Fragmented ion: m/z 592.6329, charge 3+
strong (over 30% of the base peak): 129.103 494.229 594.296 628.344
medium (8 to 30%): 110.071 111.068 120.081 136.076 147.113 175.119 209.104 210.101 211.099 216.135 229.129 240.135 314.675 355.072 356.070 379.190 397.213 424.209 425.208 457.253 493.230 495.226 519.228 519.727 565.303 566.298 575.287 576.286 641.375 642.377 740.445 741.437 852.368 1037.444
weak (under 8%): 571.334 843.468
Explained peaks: immonium Y at 136.08, y1 at 175.12, y5²⁺ at 229.13, y5 at 457.25, y7 at 641.38, y8 at 740.45
Best match: GRGGSTGYDNAVALPAGGR (about even, 60%)
Neutral mass: 1774.877 Da

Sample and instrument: Sample organism: Arabidopsis thaliana. Recorded for this sample: strain: Col-0; genotype: wild type; treatment: 15N metabolic labelling. Protease used: trypsin. Instrument: Orbitrap Exploris 240 (fragmentation by HCD).